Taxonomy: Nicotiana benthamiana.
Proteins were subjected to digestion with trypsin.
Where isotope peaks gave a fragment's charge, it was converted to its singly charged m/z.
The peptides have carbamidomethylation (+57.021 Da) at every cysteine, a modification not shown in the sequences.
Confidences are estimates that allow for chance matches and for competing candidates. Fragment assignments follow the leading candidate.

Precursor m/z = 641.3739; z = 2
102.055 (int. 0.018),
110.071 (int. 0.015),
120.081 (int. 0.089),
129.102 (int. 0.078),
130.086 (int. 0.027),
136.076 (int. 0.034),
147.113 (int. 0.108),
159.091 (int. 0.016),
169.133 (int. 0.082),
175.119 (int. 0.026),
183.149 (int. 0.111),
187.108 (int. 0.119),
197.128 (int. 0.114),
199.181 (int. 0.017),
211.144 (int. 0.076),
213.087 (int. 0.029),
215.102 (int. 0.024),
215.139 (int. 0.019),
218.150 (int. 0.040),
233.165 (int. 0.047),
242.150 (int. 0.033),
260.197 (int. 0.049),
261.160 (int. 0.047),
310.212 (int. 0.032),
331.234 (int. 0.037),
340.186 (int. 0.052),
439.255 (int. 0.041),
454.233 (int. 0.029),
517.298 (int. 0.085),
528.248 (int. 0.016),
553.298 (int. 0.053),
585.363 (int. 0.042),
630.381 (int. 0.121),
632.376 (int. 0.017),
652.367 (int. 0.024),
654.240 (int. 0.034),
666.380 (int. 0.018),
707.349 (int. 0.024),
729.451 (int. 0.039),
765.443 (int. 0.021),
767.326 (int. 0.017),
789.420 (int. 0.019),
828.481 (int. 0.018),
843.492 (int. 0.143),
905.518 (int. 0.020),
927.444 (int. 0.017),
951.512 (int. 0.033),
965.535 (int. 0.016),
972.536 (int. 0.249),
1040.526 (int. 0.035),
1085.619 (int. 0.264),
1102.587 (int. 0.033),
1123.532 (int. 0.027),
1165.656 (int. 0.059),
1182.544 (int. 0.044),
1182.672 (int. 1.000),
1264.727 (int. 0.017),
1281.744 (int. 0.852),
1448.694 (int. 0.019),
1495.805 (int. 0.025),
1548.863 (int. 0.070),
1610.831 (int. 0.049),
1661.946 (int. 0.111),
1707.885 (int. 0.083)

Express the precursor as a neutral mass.
The neutral mass is 1280.733 Da, from (m/z − 1.00728) × 2.

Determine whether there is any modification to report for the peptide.
The answer is no.

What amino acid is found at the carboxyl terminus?
Lysine, i.e. K.

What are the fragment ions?
y1 +K 147.113, y2 +A 218.150, y3 +L 331.234, y5 +GE 517.298, y6 +L 630.381, y7 +V 729.451, y8 +N 843.492, y9 +E 972.536, y10 +L 1085.619, y11 +P 1182.672, b2 +VP 197.128, b3 +L 310.212, b4 +E 439.255, b5 +N 553.298, b6 +V 652.367, b7 +L 765.443, b9 +GE 951.512, y1-H2O 129.102, y1-NH3 130.086, y11-NH3 1165.656, a2 169.133, p 1281.744, int. PL-CO 183.149, int. PL 211.144, int. PLE 340.186, int. PLENVL 666.380, immonium E 102.055

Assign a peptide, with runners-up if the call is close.
- VPLENVLGELAK	99%

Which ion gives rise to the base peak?
Peak m/z 1182.672 -> y11: the last 11 residues (PLENVLGELAK), charge 1+.